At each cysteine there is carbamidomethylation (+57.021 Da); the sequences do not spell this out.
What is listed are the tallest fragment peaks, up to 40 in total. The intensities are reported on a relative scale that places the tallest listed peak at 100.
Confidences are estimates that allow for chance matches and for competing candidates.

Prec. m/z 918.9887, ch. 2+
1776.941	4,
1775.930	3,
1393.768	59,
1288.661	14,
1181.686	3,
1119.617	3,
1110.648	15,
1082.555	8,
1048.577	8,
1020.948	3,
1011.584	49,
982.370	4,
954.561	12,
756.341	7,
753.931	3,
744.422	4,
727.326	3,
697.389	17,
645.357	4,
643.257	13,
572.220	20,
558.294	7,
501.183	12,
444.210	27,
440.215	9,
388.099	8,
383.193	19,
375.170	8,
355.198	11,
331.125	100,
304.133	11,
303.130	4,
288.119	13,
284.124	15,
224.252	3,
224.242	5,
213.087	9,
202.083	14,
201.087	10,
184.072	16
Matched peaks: 331.13 [b3], 1393.77 [y13], 1011.58 [y9], 444.21 [b4], 383.19 [internal PDAV], 697.39 [y13++], 184.07 [b2-H2O], 284.12 [internal PDA], 1110.65 [y10], 202.08 [b2], 954.56 [y8], 201.09 [internal AE], 213.09 [internal PD], 440.22 [internal PDAVG], 303.13 [a3], 744.42 [y6], 645.36 [y5], 727.33 [b7], 753.93 [y14++], 1181.69 [y11]
Call: (carb)-SAELPDAVGPIVQLQEK
Chance of being right: 99%
Mods: carbamylation on the N-terminus; Calculated mass: 1835.9629 Da; Taxon: Homo sapiens

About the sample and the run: Sample organism: Homo sapiens. Recorded for this sample: material: cells; strain: 143B.TK- and its rho0 derivative (mixed); method: SILAC labelling, Q Exactive; silac mix: rho0 cells versus parental 143B.TK- cells. The peptides result from digestion with trypsin. The experiment used HCD for fragmentation.